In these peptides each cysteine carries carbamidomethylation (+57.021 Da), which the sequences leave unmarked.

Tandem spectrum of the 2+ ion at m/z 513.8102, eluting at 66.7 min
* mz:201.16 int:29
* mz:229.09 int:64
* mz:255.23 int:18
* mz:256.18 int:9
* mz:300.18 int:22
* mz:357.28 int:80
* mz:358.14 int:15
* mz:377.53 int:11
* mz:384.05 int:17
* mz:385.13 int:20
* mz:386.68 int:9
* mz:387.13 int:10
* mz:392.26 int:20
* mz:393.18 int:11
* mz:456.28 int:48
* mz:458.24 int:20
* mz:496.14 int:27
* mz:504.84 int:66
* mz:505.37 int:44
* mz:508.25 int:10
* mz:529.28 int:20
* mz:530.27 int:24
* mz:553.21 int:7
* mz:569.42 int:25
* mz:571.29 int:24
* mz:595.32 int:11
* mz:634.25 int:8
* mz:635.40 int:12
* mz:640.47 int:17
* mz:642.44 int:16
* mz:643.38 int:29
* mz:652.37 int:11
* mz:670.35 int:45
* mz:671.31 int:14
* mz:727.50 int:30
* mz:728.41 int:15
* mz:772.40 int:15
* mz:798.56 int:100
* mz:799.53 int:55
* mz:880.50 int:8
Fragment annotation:
798.56	y8
357.28	y3
504.84	precursor-H2O++
229.09	b2
799.53	y8 isotope
456.28	y4
670.35	b7
727.50	y7
201.16	a2
569.42	y5
571.29	b6
300.18	b3
458.24	b5
640.47	y6
642.44	a7
728.41	y7 isotope
358.14	y3 isotope
671.31	b7 isotope
652.37	b7-H2O
387.13	b4
880.50	b9
553.21	b6-H2O
Rank 1: VEASALVPLK
Confidence: 99%
Formula: C47H83N11O14; Monoisotopic mass: 1025.6121 Da; Intensity explained: 70%; Cleavages seen: 7 of 9; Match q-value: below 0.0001; Protein: RWD domain-containing protein (AB1Y20_000072, A0AB34K7H0); Position in protein: 81-90; Organism: Prymnesium parvum; Measured neutral mass: 1025.606 Da; Order not fixed by the main ion series: V1-E2, P8-L9

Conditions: Origin (species): Prymnesium parvum. Conditions of this sample: strain: 12B1; material: lyophilized cell pellet; extract: tryptic peptides (urea/SDS lysate). Proteolytic enzyme: trypsin. The peptide ions were fragmented by CID; the mass spectrometer was Orbitrap Fusion. Fragment tolerance: 0.5 m/z.